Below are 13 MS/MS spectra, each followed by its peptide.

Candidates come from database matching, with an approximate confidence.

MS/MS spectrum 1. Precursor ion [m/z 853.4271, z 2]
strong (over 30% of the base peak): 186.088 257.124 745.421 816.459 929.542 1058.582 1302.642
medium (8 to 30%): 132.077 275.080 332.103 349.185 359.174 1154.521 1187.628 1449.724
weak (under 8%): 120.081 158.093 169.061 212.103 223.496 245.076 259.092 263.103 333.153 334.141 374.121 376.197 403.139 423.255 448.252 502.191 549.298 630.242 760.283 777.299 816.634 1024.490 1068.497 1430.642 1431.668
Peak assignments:
349.185  y3 +SSR
448.252  y4 +V
549.298  y5 +T
745.421  y7 +PV
816.459  y8 +A
929.542  y9 +I
1058.582  y10 +E
1187.628  y11 +E
1449.724  y13 +FD
186.088  b2 +AN
257.124  b3 +A
777.299  b7
169.061  b2-NH3
502.191  b5-NH3
760.283  b7-NH3
158.093  a2
245.076  internal-DE
259.092  internal-EE
263.103  internal-FD
334.141  internal-AFD
374.121  internal-DEE
120.081  Imm-F
Potential peptides:
1) ANAFDEEIAPVTVSSR, firm, 99%

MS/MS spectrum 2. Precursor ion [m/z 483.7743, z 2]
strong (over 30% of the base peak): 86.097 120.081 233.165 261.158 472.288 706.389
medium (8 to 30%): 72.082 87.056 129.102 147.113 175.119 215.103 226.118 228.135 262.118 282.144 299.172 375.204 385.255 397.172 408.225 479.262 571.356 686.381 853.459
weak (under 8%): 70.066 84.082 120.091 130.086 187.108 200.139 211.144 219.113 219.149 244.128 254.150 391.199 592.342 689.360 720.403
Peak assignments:
147.113  y1 +K
408.225  y3 +FN
479.262  y4 +A
592.342  y5 +L
853.459  y7 +FN
261.158  b2 +LF
375.204  b3 +N
706.389  b6 +LAF
129.102  y1-H2O
130.086  y1-NH3
244.128  y2-NH3
391.199  y3-NH3
689.360  b6-NH3
233.165  a2
200.139  internal-NL-CO
219.113  internal-AF
228.135  internal-NL
262.118  internal-FN
299.172  internal-NLA
84.082  Imm-K-NH3
86.097  Imm-L/I
87.056  Imm-N
120.081  Imm-F
Potential peptides:
1) LFNLAFNK, firm, 99%

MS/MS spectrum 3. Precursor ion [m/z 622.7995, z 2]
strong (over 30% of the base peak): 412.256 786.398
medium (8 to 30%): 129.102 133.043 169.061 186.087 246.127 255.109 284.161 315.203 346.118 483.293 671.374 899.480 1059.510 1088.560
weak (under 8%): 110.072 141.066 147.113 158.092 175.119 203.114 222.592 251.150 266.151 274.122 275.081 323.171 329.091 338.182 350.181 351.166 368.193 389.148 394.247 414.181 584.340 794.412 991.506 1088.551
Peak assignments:
147.113  y1 +K
315.203  y3 +PA
412.256  y4 +P
483.293  y5 +A
584.340  y6 +T
671.374  y7 +S
786.398  y8 +D
899.480  y9 +I
1059.510  y10 +C(+57.02)
186.087  b2 +AN
346.118  b3 +C(+57.02)
129.102  y1-H2O
394.247  y4-H2O
284.161  y6-NH3++
169.061  b2-NH3
329.091  b3-NH3
158.092  a2
246.127  internal-C(+57.02)I-CO
266.151  internal-APP
274.122  internal-C(+57.02)I
275.081  internal-NC(+57.02)
389.148  internal-C(+57.02)ID
133.043  Imm-C(cam)
Potential peptides:
1) ANC(+57.02)IDSTAPPAK, firm, 99%

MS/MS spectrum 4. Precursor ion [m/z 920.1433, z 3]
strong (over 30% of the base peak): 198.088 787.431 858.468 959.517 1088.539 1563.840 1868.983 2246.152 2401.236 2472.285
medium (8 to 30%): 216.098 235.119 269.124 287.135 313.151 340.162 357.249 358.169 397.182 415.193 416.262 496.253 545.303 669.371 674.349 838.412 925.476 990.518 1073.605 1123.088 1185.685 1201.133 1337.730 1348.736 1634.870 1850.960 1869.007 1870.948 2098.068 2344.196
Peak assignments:
416.262  y4
545.303  y5 +E
674.349  y6 +E
787.431  y7 +L
858.468  y8 +A
959.517  y9 +T
1185.685  y11 +IL
1348.736  y12 +Y
1563.840  y14 +SQ
1634.870  y15 +A
1868.983  y17 +PH
2098.068  y19 +TQ
1123.088  y20++ +F
2401.236  y22 +GV
1201.133  y22++
2472.285  y23 +A
216.098  b3 +GSA
287.135  b4 +A
358.169  b5 +A
415.193  b6 +G
1850.960  y17-H2O
990.518  y18-NH3++
198.088  b3-H2O
269.124  b4-H2O
340.162  b5-H2O
397.182  b6-H2O
496.253  b7-H2O
235.119  internal-PH
Potential peptides:
1) GSAAAGVFTQPHASQYILTALEEGIAR, firm, 99%

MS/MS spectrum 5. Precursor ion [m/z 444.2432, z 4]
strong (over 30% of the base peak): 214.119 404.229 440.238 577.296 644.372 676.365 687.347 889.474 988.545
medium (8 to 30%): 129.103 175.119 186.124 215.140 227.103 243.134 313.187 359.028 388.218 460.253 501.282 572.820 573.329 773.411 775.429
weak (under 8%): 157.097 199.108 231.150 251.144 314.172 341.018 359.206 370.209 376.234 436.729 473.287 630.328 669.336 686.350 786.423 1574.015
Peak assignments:
175.119  y1 +R
440.238  y4 +GAH
577.296  y5 +H
676.365  y6 +V
775.429  y7 +V
388.218  y7++
889.474  y8 +N
988.545  y9 +V
572.820  y11++ +GV
404.229  b4
501.282  b5 +P
251.144  b5++
630.328  b6 +E
687.347  b7 +G
786.423  b8 +V
436.729  y8-NH3++
669.336  b7-H2O
376.234  a4
473.287  a5
129.103  internal-GV-CO
157.097  internal-GV
186.124  internal-VN-CO
199.108  internal-PE-CO
214.119  internal-VN
227.103  internal-PE
313.187  internal-VVN
370.209  internal-GVVN
Potential peptides:
1) KAGFPEGVVNVVHGAHR, firm, 99%

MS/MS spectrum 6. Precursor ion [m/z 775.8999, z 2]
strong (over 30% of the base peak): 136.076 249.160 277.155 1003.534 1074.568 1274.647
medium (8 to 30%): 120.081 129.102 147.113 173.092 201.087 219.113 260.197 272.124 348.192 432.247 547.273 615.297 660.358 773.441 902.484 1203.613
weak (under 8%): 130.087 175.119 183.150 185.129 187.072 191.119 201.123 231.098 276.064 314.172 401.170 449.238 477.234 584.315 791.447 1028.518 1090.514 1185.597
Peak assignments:
147.113  y1 +K
260.197  y2 +L
432.247  y4 +GD
547.273  y5 +D
660.358  y6 +I
773.441  y7 +L
902.484  y8 +E
1003.534  y9 +T
1074.568  y10 +A
1203.613  y11 +E
1274.647  y12 +A
277.155  b2 +YL
348.192  b3 +A
477.234  b4 +E
129.102  y1-H2O
130.087  y1-NH3
1185.597  y11-H2O
249.160  a2
449.238  a4
173.092  internal-AT
185.129  internal-LA
201.087  internal-AE
231.098  internal-TE
272.124  internal-AEA
314.172  internal-LAE
401.170  internal-IDGD
136.076  Imm-Y
Potential peptides:
1) YLAEATELIDGDLK, firm, 99%

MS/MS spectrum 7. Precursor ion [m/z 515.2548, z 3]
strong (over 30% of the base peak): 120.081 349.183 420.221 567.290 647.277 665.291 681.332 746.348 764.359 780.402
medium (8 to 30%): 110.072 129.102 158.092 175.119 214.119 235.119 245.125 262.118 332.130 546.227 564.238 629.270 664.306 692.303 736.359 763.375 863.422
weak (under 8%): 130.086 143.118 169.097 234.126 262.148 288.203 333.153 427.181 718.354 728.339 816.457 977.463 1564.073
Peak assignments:
175.119  y1 +R
262.148  y2 +S
349.183  y3 +S
420.221  y4 +A
567.290  y5 +F
681.332  y6 +N
780.402  y7 +V
235.119  b2 +HP
564.238  b5 +DVD
665.291  b6 +T
764.359  b7 +V
863.422  b8 +V
977.463  b9 +N
158.092  y1-NH3
245.125  y2-NH3
664.306  y6-NH3
763.375  y7-NH3
546.227  b5-H2O
647.277  b6-H2O
746.348  b7-H2O
736.359  a7
214.119  internal-VN
234.126  internal-NF-CO
262.118  internal-NF
427.181  internal-PDVD
110.072  Imm-H
120.081  Imm-F
Potential peptides:
1) HPDVDTVVNFASSR, firm, 99%

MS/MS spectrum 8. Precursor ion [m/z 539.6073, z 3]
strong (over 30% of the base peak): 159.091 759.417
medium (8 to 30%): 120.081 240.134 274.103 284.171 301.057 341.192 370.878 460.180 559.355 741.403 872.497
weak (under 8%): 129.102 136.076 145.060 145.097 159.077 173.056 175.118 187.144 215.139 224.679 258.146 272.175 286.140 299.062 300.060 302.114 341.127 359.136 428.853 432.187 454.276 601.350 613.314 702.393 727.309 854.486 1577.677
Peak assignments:
284.171  y2 +HK
341.192  y3 +G
454.276  y4 +I
601.350  y5 +F
702.393  y6 +T
759.417  y7 +G
872.497  y8 +I
173.056  b2 +DG
286.140  b3 +L
129.102  y1-H2O
741.403  y7-H2O
854.486  y8-H2O
727.309  b7-H2O
145.060  a2
258.146  a3
159.077  internal-TG
187.144  internal-LT-CO
215.139  internal-LT
274.103  internal-TGD
302.114  internal-DW
359.136  internal-GDW
460.180  internal-TGDW
120.081  Imm-F
159.091  Imm-W
Potential peptides:
1) DGLTGDWIGTFIGHK, firm, 99%

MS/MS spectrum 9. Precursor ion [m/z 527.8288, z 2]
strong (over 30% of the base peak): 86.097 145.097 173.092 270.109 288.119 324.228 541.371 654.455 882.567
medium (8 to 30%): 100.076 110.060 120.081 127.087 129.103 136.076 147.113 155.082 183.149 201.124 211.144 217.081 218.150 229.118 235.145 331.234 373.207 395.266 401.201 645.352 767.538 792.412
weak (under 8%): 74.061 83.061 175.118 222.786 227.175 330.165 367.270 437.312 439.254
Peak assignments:
147.113  y1 +K
218.150  y2 +A
331.234  y3 +L
541.371  y5 +PI
654.455  y6 +L
767.538  y7 +I
882.567  y8 +D
173.092  b2 +AT
288.119  b3 +D
401.201  b4 +I
129.103  y1-H2O
201.124  y2-NH3
155.082  b2-H2O
270.109  b3-H2O
145.097  a2
373.207  a4
183.149  internal-LP-CO
211.144  internal-LP
217.081  internal-TD
227.175  internal-IL
229.118  internal-DI
324.228  internal-ILP
330.165  internal-TDI
395.266  internal-PILA
437.312  internal-ILPI
439.254  internal-DILP
74.061  Imm-T
86.097  Imm-L/I
Potential peptides:
1) ATDILPILAK, firm, 99%

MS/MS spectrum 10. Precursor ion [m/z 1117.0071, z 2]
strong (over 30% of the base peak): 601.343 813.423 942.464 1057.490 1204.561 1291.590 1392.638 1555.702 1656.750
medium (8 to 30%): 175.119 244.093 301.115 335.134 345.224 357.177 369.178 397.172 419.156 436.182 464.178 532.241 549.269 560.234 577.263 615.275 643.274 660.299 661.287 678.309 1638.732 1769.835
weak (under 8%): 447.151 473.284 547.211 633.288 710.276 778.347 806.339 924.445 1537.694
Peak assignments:
175.119  y1 +R
345.224  y3 +AV
473.284  y4 +Q
601.343  y5 +Q
813.423  y7 +PD
942.464  y8 +E
1057.490  y9 +D
1204.561  y10 +F
1291.590  y11 +S
1392.638  y12 +T
1555.702  y13 +Y
778.347  y13++
1656.750  y14 +T
1769.835  y15 +L
335.134  b3 +YGN
464.178  b4 +E
577.263  b5 +L
678.309  b6 +T
924.445  y8-H2O
1537.694  y13-H2O
1638.732  y14-H2O
447.151  b4-NH3
560.234  b5-NH3
660.299  b6-H2O
661.287  b6-NH3
436.182  a4
549.269  a5
244.093  internal-NE
301.115  internal-GNE
357.177  internal-NEL
Potential peptides:
1) YGNELTYTSFDEPDQQAVR, firm, 99%

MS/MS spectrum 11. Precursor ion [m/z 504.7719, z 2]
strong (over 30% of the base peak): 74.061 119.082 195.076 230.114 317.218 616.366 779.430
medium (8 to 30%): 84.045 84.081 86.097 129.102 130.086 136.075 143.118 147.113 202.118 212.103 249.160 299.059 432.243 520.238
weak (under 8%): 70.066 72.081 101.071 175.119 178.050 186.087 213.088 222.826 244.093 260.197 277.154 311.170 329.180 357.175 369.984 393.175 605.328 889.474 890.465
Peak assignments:
147.113  y1 +K
260.197  y2 +I
317.218  y3 +G
432.243  y4 +D
616.366  y6 +IA
779.430  y7 +Y
230.114  b2 +TQ
393.175  b3 +Y
129.102  y1-H2O
130.086  y1-NH3
889.474  y8-H2O
890.465  y8-NH3
212.103  b2-H2O
213.088  b2-NH3
74.061  a1
202.118  a2
244.093  internal-ADG
249.160  internal-YI-CO
277.154  internal-YI
357.175  internal-IADG
84.045  Imm-Q-NH3
84.081  Imm-K-NH3
86.097  Imm-L/I
101.071  Imm-Q
136.075  Imm-Y
Potential peptides:
1) TQYIADGIK, firm, 99%

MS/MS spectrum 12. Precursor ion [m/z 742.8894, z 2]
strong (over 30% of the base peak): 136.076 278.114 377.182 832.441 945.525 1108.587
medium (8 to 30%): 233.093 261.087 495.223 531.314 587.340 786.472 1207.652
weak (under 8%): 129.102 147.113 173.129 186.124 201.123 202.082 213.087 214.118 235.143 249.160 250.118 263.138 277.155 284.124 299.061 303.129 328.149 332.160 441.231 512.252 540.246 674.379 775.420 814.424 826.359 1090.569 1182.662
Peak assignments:
147.113  y1 +K
587.340  y5
775.420  y7 +TS
832.441  y8 +G
945.525  y9 +I
1108.587  y10 +Y
1207.652  y11 +V
278.114  b2 +YN
377.182  b3 +V
540.246  b4 +Y
129.102  y1-H2O
814.424  y8-H2O
1090.569  y10-H2O
261.087  b2-NH3
250.118  a2
512.252  a4
186.124  internal-NV-CO
214.118  internal-NV
235.143  internal-VY-CO
249.160  internal-YI-CO
263.138  internal-VY
277.155  internal-YI
328.149  internal-PTE
136.076  Imm-Y
Potential peptides:
1) YNVYIGTSPTELK, good, 90%

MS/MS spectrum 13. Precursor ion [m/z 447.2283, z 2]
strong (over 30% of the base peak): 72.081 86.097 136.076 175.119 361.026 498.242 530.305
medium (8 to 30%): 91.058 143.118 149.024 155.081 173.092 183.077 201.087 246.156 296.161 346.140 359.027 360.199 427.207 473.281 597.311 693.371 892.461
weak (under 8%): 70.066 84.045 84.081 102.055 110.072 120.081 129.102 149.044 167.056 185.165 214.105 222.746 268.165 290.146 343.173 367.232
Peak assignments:
175.119  y1 +R
246.156  y2 +A
360.199  y3 +N
473.281  y4 +I
530.305  y5 +G
693.371  y6 +Y
201.087  b2 +EA
343.173  y3-NH3
183.077  b2-H2O
346.140  b3-H2O
102.055  a1
173.092  a2
84.045  Imm-E-H2O
86.097  Imm-L/I
136.076  Imm-Y
Potential peptides:
1) EAYGINAR, firm, 99%

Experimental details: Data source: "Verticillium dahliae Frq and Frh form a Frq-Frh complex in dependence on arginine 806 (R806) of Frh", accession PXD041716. The biological material was derived from Verticillium dahliae JR2. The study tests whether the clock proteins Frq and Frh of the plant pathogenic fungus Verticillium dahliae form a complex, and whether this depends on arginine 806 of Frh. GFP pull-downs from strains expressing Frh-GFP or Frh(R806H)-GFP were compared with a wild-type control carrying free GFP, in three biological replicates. Proteolysis was carried out with trypsin. What were the spectra measured on? Q Exactive HF. These are deconvoluted peaks, so an ion of higher charge, the precursor included, can appear at its 1+ m/z.